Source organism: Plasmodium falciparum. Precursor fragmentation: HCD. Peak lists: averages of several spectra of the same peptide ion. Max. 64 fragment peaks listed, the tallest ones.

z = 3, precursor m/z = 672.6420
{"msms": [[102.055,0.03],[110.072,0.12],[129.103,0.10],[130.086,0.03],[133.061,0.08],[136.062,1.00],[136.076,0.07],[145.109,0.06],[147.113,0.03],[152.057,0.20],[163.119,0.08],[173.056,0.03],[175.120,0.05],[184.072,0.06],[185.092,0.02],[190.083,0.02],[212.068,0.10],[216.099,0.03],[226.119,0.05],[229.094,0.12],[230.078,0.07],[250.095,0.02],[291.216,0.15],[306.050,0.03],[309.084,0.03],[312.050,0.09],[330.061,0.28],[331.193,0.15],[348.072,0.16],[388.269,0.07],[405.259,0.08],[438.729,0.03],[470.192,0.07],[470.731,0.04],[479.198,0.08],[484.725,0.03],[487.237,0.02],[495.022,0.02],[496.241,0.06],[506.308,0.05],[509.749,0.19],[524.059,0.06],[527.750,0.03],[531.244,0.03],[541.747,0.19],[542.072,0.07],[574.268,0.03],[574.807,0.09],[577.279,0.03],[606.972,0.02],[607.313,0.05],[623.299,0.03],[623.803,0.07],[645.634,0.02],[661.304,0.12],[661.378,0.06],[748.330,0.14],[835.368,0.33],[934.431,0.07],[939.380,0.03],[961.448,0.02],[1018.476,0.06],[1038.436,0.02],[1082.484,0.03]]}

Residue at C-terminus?
Arginine (R)

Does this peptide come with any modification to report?
The answer is yes: an iTRAQ 4-plex tag on the N-terminus, an iTRAQ 4-plex tag on K1, oxidation on M4 and carbamidomethylation on C5.

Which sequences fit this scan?
[iTRAQ4plex]-K[iTRAQ4plex]EDM[Oxidation]C[Carbamidomethyl]NVSSGSNNNR
Confidence in the match: very strong
Competing matches: n/a

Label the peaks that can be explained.
835.37 y8, 541.75 b6++, 331.19 b3++, 748.33 y7, 661.30 y6, 934.43 y9, 145.11 intact tag, 661.38 b3, 1018.48 b6-CH4SO, 175.12 y1, 484.73 b5++, 102.06 Imm-E, 1082.48 b6